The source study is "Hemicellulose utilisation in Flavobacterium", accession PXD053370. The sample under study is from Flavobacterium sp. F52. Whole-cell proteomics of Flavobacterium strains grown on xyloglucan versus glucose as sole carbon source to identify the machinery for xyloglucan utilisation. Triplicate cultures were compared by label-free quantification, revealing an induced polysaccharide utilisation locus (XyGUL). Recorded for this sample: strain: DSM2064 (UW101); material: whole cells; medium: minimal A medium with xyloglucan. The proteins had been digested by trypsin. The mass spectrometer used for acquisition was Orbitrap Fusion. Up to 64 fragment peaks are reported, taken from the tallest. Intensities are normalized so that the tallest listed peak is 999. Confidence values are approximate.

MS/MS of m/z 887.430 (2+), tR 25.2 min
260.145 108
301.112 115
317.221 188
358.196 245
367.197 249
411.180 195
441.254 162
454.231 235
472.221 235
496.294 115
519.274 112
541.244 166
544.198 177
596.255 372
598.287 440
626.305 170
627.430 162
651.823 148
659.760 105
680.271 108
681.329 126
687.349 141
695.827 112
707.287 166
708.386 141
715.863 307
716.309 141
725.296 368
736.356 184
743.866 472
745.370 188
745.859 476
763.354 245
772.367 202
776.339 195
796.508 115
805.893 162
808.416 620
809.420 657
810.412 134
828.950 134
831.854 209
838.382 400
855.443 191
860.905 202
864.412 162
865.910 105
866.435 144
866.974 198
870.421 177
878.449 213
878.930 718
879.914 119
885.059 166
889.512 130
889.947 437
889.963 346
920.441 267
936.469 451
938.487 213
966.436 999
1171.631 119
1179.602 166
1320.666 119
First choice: TWGGGHEIQPLGSSYGK
Estimated probability: 99%
Mods: none; Calculated monoisotopic mass: 1772.8482 Da; Intensity explained: 37%; Bond coverage: 8 of 16; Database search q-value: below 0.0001; Precursor neutral mass: 1772.845 Da
Matched peaks: [(367.197, "y_3"), (454.231, "y_4"), (596.255, "b_6"), (598.287, "y_6"), (651.823, "b_13-H2O 2+"), (695.827, "b_14-NH3 2+"), (707.287, "b_7-H2O"), (725.296, "b_7"), (743.866, "y_15 2+"), (808.416, "y_8"), (838.382, "b_8"), (878.930, "prec-NH3 2+"), (936.469, "y_9"), (966.436, "b_9")]